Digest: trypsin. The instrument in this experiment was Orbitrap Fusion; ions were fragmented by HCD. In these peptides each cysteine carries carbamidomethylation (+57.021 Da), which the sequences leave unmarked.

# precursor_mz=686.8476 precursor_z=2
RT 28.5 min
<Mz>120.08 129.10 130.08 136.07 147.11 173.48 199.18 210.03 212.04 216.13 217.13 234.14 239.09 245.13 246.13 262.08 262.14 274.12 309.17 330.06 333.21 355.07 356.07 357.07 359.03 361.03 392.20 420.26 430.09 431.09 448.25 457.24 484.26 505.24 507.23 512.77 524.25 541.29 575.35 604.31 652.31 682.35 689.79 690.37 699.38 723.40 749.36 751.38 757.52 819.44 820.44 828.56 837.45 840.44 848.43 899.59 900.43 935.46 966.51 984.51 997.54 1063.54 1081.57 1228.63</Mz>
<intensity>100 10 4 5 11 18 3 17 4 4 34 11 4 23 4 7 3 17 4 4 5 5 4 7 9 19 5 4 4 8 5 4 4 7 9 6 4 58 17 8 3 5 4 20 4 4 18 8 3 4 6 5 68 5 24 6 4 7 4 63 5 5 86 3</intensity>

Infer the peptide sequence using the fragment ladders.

The precursor ion at m/z 686.8476 carries charge 2+, so its neutral mass is 1371.681 Da.

y ions: C-terminus first, starting mass water plus a proton (19.018):
y1 147.11: +128.09 = K
y2 234.14: +87.03 = S
y3 333.21: +99.07 = V
y ion 575.35: +242.14 = a mass that would fit E + L/I, or K + N
y ion 690.37: +115.02 = D
y ion 837.45: +147.08 = F
y ion 984.51: +147.06 = F
y ion 1081.57: +97.06 = P
y ion 1228.63: +147.06 = F
Step from the final y ion to the whole peptide (MH+): 144.06 = a mass that would fit G + S

Result: <gap 144.06>FPFFD<gap 242.14>VSK, incomplete where a mass is shown.

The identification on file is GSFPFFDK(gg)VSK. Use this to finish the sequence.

GS weighs 144.053, for the gap of 144.06.
K(gg) weighs 242.138, for the gap of 242.14.
Whole peptide: calculated 1371.682 Da, measured 1371.681.

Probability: 0.99
Ion assignments: 120.08 [F immonium], 129.10 [y1-H2O], 130.08 [y1-NH3], 147.11 [y1], 216.13 [y2-H2O], 217.13 [internal FP-CO], 234.14 [y2], 245.13 [internal FP], 274.12 [b3-H2O], 333.21 [y3], 392.20 [internal FPF], 505.24 [internal FDK(gg)], 507.23 [internal PFFD], 541.29 [y8++], 575.35 [y4], 604.31 [internal FDK(gg)V], 690.37 [y5], 749.36 [internal PFFDK(gg)], 837.45 [y6], 848.43 [internal PFFDK(gg)V], 966.51 [y7-H2O], 984.51 [y7], 1081.57 [y8], 1228.63 [y9]